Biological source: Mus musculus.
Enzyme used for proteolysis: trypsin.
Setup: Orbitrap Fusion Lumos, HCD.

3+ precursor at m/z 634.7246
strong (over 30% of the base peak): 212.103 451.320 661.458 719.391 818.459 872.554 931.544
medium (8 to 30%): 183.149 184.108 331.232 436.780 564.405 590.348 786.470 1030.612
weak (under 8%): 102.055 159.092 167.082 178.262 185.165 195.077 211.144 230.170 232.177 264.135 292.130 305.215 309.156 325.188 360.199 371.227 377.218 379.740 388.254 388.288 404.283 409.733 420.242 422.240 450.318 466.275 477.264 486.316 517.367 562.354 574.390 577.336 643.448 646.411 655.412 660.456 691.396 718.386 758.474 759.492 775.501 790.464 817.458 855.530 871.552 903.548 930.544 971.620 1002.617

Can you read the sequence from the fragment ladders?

Precursor m/z 634.7246 at 3+ works out to 1901.152 Da neutral mass.

The y ladder begins at 19.018 (water plus a proton) and is read from the C-terminus:
y1 451.320: +432.302 = K(+304.21)
y2 564.405: +113.085 = L/I
y3 661.458: +97.053 = P
y4 775.501: +114.043 = N
y5 872.554: +97.053 = P
y6 971.620: +99.066 = V
Final y -> MH+: 930.54 = a gap (residues unknown)

The b series goes from the N-terminus, and its starting value is a proton (1.007):
b1 420.242: +419.235 = D with the terminal +304.21
b2 477.264: +57.022 = G
b3 590.348: +113.084 = L/I
b4 719.391: +129.043 = E
b5 818.459: +99.068 = V
b6 931.544: +113.085 = L/I
b7 1030.612: +99.068 = V

We match the spectrum to (+304.21)-DGLEVIVPNPIK(+304.21), calculated mass 1901.148 Da. Telling L from I takes more than these masses.

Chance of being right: 0.99
Marked peaks: 451.32 y1, 564.41 y2, 661.46 y3, 331.23 y3^2+, 775.50 y4, 388.25 y4^2+, 872.55 y5, 436.78 y5^2+, 971.62 y6, 486.32 y6^2+, 420.24 b1, 477.26 b2, 590.35 b3, 719.39 b4, 818.46 b5, 931.54 b6, 1030.61 b7, 643.45 y3-18, 758.47 y4-17, 379.74 y4-17^2+, 855.53 y5-17, 562.35 a3, 691.40 a4, 790.46 a5, 903.55 a6, 1002.62 a7, 183.15 internal PI-28, 184.11 internal PN-28, 211.14 internal PI, 212.10 internal PN, 309.16 internal PNP, 325.19 internal NPI, 422.24 internal PNPI, 102.06 E immonium, 305.22 cleaved tag